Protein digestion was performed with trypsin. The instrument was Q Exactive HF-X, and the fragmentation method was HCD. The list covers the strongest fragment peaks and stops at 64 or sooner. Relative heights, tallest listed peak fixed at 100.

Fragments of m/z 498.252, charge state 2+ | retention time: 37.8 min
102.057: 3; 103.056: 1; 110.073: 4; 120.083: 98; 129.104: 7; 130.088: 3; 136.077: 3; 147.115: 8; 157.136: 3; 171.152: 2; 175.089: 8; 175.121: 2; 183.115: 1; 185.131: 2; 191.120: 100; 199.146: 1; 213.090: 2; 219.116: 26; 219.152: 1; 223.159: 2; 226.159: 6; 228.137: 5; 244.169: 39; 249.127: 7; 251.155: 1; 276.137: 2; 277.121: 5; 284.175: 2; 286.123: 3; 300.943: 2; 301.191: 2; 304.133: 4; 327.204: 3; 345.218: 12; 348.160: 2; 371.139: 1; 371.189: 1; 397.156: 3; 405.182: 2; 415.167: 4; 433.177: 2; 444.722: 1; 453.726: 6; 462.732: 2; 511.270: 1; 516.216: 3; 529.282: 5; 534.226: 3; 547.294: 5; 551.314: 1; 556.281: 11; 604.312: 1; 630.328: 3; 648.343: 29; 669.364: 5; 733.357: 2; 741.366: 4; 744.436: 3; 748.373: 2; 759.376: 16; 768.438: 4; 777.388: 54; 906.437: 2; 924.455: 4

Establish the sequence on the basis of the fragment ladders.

Neutral precursor mass: 994.489 Da, from m/z 498.252 at charge 2+.

With water plus a proton (19.018) as the starting point, the y ladder from the C-terminus reads:
y1 147.115: +128.097 = K
y2 244.169: +97.054 = P
y3 345.218: +101.049 = T
y 547.294: +202.076 = tentatively A + M, or D + S, or T + T, order unknown
y 648.343: +101.049 = T
y 777.388: +129.045 = E
y 924.455: +147.067 = F
Gap between the last y ion and the whole peptide (MH+): 71.04 = A

For the b series, read from the N-terminus and start from a proton (1.007):
b2 219.116: +218.109 = tentatively A + F, order unknown
b3 348.160: +129.044 = E

These steps get as far as AFET<gap 202.076>TPK, leaving the gaps open.

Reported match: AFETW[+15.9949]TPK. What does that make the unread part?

202.076 = W[+15.9949] (calculated 202.074)
Total: 994.476 Da calculated, 994.489 Da from the precursor.

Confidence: 0.90
Annotated peaks: 102.057 -> imm. E, 120.083 -> imm. F, 129.104 -> y1-H2O, 130.088 -> y1-NH3, 147.115 -> y1, 191.120 -> a2, 219.116 -> b2, 226.159 -> y2-H2O, 244.169 -> y2, 249.127 -> int. FE-CO, 276.137 -> int. TW[+15.9949]-CO, 277.121 -> int. FE, 286.123 -> int. TW[+15.9949]-H2O, 304.133 -> int. TW[+15.9949], 327.204 -> y3-H2O, 345.218 -> y3, 348.160 -> b3, 405.182 -> int. TW[+15.9949]T, 415.167 -> int. ETW[+15.9949]-H2O, 433.177 -> int. ETW[+15.9949], 453.726 -> y7-H2O^2, 462.732 -> y7^2, 529.282 -> y4-H2O, 534.226 -> int. ETW[+15.9949]T, 547.294 -> y4, 630.328 -> y5-H2O, 648.343 -> y5, 759.376 -> y6-H2O, 777.388 -> y6, 924.455 -> y7